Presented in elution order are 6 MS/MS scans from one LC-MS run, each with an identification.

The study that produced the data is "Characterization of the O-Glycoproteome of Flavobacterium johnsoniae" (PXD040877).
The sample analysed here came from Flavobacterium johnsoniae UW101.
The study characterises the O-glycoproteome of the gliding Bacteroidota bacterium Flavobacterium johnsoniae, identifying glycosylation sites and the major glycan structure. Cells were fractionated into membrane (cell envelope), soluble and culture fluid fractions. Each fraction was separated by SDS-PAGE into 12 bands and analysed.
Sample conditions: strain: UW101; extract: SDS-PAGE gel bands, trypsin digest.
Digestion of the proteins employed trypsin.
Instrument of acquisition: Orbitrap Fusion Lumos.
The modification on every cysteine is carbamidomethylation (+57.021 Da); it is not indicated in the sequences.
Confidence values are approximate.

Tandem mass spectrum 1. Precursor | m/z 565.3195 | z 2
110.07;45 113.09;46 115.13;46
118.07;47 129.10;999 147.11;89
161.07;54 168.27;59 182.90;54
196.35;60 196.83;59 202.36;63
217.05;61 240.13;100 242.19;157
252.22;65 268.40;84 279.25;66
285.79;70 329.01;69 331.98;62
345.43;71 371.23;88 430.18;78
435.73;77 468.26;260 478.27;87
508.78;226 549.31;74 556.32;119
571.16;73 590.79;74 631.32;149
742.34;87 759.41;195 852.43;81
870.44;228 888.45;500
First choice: IKEKYPSHK (confidence 0.99)
Calculated monoisotopic mass: 1128.6291 Da
Matched intensity: 65%
Organism: Flavobacterium johnsoniae
Ion assignments:
110.07 imm(H)
129.10 y1-H2O
147.11 y1
242.19 b2
371.23 b3
435.73 y7-H2O++
468.26 y4
508.78 y8++
556.32 precursor-H2O++
631.32 y5
759.41 y6
870.44 y7-H2O
888.45 y7

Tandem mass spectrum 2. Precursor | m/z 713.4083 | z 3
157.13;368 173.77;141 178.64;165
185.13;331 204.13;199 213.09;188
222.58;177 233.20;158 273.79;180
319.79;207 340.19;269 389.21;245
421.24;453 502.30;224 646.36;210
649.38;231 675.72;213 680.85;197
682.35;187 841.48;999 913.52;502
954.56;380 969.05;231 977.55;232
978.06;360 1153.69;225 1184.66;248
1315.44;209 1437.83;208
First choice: IAQTESNKLAKLPELIQNK (confidence 0.90)
Calculated monoisotopic mass: 2137.2107 Da
Matched intensity: 69%
Organism: Flavobacterium johnsoniae
Ion assignments:
157.13 a2
185.13 b2
340.19 internal LPE
389.21 y3
421.24 y7++
502.30 y4
649.38 b12++
675.72 y18+++
841.48 y7
913.52 y16++
954.56 y8
969.05 y17-NH3++
977.55 y17++
978.06 y17++ M+1
1153.69 y10
1184.66 b11

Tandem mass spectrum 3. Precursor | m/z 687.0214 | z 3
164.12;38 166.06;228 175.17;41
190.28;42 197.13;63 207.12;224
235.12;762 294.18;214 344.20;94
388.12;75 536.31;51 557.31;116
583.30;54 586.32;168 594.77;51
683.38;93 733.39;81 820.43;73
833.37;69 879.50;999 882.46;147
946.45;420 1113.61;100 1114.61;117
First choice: LKEEM(ox)IADPHPVFLEFK (confidence 0.90)
Calculated monoisotopic mass: 2058.0496 Da
Matched intensity: 86%
Organism: Flavobacterium johnsoniae
Ion assignments:
197.13 internal PV
207.12 internal PH-CO
235.12 internal PH
294.18 y2
344.20 internal PVF
536.31 y4
557.31 y9++
583.30 b5-CH4SO
586.32 internal PVFLE
683.38 y5
733.39 internal PVFLEF
879.50 y7
882.46 b8-CH4SO
946.45 b8
1113.61 y9
1114.61 y9 M+1

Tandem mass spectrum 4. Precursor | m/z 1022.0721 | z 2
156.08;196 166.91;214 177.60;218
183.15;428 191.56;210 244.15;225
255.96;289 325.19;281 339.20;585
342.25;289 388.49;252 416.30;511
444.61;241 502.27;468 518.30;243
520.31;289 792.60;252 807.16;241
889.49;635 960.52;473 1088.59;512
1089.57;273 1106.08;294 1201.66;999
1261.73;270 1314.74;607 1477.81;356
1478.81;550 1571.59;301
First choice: GGLPIQYIIQAPNFDKLR (confidence 0.90)
Calculated monoisotopic mass: 2042.1313 Da
Matched intensity: 58%
Organism: Flavobacterium johnsoniae
Ion assignments:
325.19 b4
339.20 internal PIQ
416.30 y3
502.27 internal PIQY
518.30 internal IQYI
889.49 y7
960.52 y8
1088.59 y9
1201.66 y10
1314.74 y11
1477.81 y12
1478.81 y12 M+1

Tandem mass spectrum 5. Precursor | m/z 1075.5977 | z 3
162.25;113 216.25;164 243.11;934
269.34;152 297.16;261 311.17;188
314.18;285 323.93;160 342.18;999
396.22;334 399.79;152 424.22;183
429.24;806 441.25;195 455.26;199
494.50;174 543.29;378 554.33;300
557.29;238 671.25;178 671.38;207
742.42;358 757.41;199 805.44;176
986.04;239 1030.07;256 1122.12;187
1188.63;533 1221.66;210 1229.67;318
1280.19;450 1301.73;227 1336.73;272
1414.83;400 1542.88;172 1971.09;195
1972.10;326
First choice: GGQVVLLTNTLASPTTEKLIGEFIAKNPNAK (confidence 0.90)
Calculated monoisotopic mass: 3223.7816 Da
Matched intensity: 58%
Organism: Flavobacterium johnsoniae
Ion assignments:
243.11 b3
314.18 y3-H2O
342.18 b4
424.22 b5-NH3
429.24 y4
441.25 b5
543.29 y5
554.33 b6
557.29 internal PTTEK
671.38 y6
742.42 y7
986.04 y18++
1188.63 y11
1301.73 y12
1971.09 y18
1972.10 y18 M+1

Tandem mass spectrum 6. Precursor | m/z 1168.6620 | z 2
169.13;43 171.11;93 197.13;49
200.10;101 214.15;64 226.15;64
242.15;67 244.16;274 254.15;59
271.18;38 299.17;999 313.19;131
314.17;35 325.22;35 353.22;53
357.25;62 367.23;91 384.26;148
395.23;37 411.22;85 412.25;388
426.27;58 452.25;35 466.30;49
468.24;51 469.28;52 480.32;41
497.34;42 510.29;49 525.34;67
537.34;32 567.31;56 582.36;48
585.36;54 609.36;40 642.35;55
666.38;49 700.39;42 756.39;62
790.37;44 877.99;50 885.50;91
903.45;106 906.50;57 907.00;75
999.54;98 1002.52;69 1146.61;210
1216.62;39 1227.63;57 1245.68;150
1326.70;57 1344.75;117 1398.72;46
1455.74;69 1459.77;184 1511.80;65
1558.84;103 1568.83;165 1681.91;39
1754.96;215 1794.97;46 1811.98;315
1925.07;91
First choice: VAQIIGPVVDVVFNGKDVELPK (confidence 0.99)
Calculated monoisotopic mass: 2335.3151 Da
Matched intensity: 80%
Organism: Flavobacterium johnsoniae
Ion assignments:
169.13 internal PV-CO
171.11 b2
197.13 internal PV
200.10 internal AQ
214.15 internal QI-CO
226.15 y2-H2O
242.15 internal QI
244.16 y2
254.15 internal GPV
271.18 a3
299.17 b3
313.19 internal AQI
314.17 internal VVD
353.22 internal GPVV
357.25 y3
367.23 internal IGPV
384.26 a4
395.23 b4-NH3
411.22 internal PVVD
412.25 b4
426.27 internal AQII
497.34 a5
510.29 internal PVVDV
525.34 b5
582.36 b6
585.36 y5
609.36 internal PVVDVV
700.39 y6
877.99 y16++
885.50 y8
906.50 y17++
907.00 y17++ M+1
999.54 y9
1146.61 y10
1245.68 y11
1344.75 y12
1459.77 y13
1558.84 y14
1754.96 y16
1794.97 y17-NH3
1811.98 y17
1925.07 y18